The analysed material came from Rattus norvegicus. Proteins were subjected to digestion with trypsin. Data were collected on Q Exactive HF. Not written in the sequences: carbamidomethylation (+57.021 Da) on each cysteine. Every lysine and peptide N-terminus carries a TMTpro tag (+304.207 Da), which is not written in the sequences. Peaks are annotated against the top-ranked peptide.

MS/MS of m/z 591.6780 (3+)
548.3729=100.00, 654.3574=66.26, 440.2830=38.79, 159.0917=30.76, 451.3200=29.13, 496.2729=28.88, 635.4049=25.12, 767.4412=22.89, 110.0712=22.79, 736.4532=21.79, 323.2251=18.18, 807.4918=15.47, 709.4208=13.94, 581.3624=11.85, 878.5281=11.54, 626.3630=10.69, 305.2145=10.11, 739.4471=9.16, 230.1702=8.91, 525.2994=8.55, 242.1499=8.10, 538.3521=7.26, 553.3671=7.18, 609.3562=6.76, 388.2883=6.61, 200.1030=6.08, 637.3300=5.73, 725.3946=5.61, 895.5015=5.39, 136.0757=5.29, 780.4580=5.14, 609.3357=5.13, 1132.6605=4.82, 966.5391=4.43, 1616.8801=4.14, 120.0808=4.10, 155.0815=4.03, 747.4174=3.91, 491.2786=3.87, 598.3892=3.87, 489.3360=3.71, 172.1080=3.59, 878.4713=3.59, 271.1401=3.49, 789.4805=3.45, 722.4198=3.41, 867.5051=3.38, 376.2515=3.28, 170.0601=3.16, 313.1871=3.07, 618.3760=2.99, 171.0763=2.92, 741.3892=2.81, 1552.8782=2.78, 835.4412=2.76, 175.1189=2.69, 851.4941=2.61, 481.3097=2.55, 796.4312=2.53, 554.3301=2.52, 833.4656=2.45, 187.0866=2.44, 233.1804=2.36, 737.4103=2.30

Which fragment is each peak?
451.3200 y1, 548.3729 y2, 635.4049 y3, 736.4532 y4, 807.4918 y5, 878.5281 y6, 654.3574 b2, 767.4412 b3, 895.5015 b4, 966.5391 b5, 618.3760 y3-NH3, 789.4805 y5-H2O, 878.4713 b4-NH3, 626.3630 a2, 739.4471 a3, 867.5051 a4, 172.1080 int QA-CO, 200.1030 int QA, 242.1499 int IQ, 271.1401 int QAA, 313.1871 int IQA, 136.0757 Imm-Y, 159.0917 Imm-W, 305.2145 intact tag

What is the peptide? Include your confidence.
  WYIQAATSPK [0.99]

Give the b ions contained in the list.
b2, b3, b4 and b5.